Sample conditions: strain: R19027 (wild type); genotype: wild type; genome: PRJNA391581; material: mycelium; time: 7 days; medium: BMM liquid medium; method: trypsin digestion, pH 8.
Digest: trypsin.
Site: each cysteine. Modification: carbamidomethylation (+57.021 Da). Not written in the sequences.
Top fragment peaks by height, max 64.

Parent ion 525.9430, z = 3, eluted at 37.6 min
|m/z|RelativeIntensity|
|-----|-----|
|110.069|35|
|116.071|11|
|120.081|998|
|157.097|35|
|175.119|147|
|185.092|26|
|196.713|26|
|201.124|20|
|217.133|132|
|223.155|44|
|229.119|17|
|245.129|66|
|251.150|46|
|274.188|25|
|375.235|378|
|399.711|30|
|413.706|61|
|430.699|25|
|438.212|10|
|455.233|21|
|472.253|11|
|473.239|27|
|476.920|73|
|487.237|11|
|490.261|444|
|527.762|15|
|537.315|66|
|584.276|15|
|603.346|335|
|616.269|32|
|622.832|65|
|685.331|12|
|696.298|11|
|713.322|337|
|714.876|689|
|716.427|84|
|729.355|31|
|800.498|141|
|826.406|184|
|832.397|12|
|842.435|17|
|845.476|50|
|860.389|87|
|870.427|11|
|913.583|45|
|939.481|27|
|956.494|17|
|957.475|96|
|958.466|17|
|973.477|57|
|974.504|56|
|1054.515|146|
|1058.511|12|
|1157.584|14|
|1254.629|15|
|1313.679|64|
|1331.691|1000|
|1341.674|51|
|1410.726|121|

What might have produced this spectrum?
FPSNREEIIDTVR
Conf.: very strong, 99%

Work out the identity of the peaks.
120.081  imm(F)
157.097  internal PS-CO
175.119  y1
185.092  internal PS
201.124  internal TV
217.133  a2
229.119  internal ID
245.129  b2
274.188  y2
375.235  y3
430.699  b7(2+)
455.233  internal PSNR
472.253  y4-H2O
473.239  y4-NH3
476.920  y12(3+)
487.237  b8(2+)
490.261  y4
584.276  internal PSNRE
603.346  y5
622.832  y10(2+)
713.322  internal PSNREE
714.876  y12(2+)
716.427  y6
832.397  a7
845.476  y7
860.389  b7
973.477  b8
1313.679  y11-H2O
1331.691  y11
1410.726  y12-H2O